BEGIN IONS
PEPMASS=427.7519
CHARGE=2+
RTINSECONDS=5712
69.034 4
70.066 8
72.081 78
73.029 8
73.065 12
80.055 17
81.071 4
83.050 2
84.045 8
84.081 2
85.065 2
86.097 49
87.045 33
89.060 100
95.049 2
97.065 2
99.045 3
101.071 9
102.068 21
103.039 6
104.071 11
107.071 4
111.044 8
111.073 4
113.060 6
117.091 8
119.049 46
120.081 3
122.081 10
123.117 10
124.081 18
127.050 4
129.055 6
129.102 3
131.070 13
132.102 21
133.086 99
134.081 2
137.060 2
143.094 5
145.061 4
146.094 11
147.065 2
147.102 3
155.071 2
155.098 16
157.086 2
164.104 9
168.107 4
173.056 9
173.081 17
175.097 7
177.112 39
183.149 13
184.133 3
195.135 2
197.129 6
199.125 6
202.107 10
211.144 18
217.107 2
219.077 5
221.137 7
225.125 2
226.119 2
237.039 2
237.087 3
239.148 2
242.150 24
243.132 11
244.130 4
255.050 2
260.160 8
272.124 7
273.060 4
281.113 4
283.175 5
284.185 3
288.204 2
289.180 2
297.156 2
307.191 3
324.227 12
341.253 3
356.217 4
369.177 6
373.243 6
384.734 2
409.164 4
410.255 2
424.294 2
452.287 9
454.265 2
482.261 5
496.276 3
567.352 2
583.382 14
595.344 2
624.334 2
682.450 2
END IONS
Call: GDVPILQL
Conf.: 0.99
Modified residues: none | Chemical formula: C39H67N9O12 | Mass error: -2.0 ppm | Matched intensity: 30% | From protein: Serine/threonine-protein phosphatase 6 regulatory ankyrin repeat subunit C (ANKRD52, Q8NB46) | Protein's organism: Homo sapiens | Precursor neutral mass: 853.489 Da | Order not shown by the fragments: G1-D2
Annotation: 70.066 = imm P | 72.081 = imm V | 84.045 = imm Q-NH3 | 86.097 = imm L/I | 101.071 = imm Q | 132.102 = y1 | 145.061 = a2 | 173.056 = b2 | 242.150 = y2-H2O | 243.132 = y2-NH3 | 244.130 = a3 | 260.160 = y2 | 272.124 = b3 | 324.227 = internal PIL | 356.217 = y3-NH3 | 369.177 = b4 | 373.243 = y3 | 452.287 = internal PILQ | 454.265 = a5 | 482.261 = b5 | 567.352 = a6 | 583.382 = y5 | 595.344 = b6 | 682.450 = y6

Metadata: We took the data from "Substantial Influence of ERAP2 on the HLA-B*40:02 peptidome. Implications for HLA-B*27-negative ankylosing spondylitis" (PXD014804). In terms of species, the sample is from Homo sapiens. The sample: strain: HMy2.C1R transfected with HLA-B*40:02; material: B lymphoblastoid cells; extract: HLA class I-bound peptides (W6/32 immunoaffinity, acid elution). These are peptides measured without any protease digest. The mass spectrometer used was Q Exactive, with HCD as the fragmentation method.